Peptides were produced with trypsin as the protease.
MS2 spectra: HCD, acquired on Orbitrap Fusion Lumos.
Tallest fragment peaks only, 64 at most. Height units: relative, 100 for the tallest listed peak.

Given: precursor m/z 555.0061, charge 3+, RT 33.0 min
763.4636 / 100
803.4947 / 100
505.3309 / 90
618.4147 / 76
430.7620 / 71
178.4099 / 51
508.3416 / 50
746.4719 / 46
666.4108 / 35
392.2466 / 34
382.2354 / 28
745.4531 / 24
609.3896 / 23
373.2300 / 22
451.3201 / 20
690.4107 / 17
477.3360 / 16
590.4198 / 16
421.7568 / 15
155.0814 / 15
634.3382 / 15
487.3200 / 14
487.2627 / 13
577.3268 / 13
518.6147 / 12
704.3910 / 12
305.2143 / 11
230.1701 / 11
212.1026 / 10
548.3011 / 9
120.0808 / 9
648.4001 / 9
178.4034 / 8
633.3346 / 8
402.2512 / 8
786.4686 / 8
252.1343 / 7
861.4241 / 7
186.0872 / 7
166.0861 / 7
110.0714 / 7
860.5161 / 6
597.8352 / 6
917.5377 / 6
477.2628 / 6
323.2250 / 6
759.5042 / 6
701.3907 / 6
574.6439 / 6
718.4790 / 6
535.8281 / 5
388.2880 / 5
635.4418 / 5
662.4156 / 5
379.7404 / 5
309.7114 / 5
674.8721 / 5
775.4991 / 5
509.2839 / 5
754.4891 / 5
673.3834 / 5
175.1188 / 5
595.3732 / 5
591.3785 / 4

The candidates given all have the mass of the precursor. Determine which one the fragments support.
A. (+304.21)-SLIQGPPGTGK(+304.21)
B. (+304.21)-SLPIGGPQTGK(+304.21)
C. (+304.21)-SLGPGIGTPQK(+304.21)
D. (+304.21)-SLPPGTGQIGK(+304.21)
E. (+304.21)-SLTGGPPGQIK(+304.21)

Select A ((+304.21)-SLIQGPPGTGK(+304.21)). b and y ion matches: 14 for A, 5 for B, 3 for C, 4 for D and 3 for E.

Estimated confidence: 0.99
Identified fragments:
mz,ion
763.4636,y5
803.4947,b5
505.3309,b2
618.4147,b3
430.7620,y6(2+)
508.3416,y2
746.4719,b4
666.4108,y4
392.2466,b1
382.2354,y5(2+)
745.4531,y5-H2O
609.3896,y3
373.2300,y5-H2O(2+)
451.3201,y1
477.3360,a2
590.4198,a3
421.7568,y6-H2O(2+)
155.0814,int. GP
487.3200,b2-H2O
305.2143,tag ion
648.4001,y4-H2O
786.4686,b5-NH3
252.1343,int. GPP
186.0872,int. QG
860.5161,y6
917.5377,y7
718.4790,a4
775.4991,a5
591.3785,y3-H2O